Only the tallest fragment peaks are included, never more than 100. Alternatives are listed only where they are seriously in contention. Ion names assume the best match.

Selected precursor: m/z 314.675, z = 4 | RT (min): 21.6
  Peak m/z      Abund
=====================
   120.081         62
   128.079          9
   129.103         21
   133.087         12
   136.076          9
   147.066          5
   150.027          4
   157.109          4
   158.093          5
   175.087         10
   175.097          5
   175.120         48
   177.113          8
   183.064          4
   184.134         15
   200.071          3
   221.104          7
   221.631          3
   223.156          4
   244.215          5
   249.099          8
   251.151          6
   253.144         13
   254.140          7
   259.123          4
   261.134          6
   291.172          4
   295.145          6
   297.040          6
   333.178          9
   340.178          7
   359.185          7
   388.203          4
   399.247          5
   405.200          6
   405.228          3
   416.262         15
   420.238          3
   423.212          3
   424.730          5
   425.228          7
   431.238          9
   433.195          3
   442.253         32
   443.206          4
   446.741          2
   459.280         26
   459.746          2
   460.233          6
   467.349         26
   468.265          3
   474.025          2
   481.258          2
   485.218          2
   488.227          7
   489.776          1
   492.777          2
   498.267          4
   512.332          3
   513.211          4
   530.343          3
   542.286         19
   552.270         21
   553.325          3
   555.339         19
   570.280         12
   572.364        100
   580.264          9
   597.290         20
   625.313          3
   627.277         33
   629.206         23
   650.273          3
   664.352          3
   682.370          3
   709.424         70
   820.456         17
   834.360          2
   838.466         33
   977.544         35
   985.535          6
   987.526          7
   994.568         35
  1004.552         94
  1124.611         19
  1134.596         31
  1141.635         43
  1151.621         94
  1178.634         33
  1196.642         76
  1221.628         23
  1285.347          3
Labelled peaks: imm F at 120.081, y1-H2O at 157.109, y1-NH3 at 158.093, y1 at 175.120, y3-NH3²⁺ at 221.631, internal-REH-H2O at 405.200, internal-REH at 423.212, y3-NH3 at 442.253, y3 at 459.280, y4-NH3 at 555.339, internal-FREH at 570.280, y4 at 572.364, y5 at 709.424, y6-H2O at 820.456, y6 at 838.466, y7-NH3 at 977.544, y7 at 994.568, y8-NH3 at 1124.611, y8 at 1141.635
Peptide: NFREHIQRR
Certainty: 99%
Molecular formula: C53H86N22O14 | Calculated mass: 1254.6694 Da | Share of listed intensity explained: 40% | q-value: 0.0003 | Species: Homo sapiens | Order taken from the database: Q7-R8

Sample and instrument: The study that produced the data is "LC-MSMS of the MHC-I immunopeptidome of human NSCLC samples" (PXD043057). Sample source (organism): Homo sapiens. Experimental condition: material: lung tumor tissue; clinical group: non-small cell lung carcinoma; extract: MHC class I immunoprecipitation (W6/32), eluted peptides. The peptides were measured without protease digestion. Analysis was carried out on orbitrap.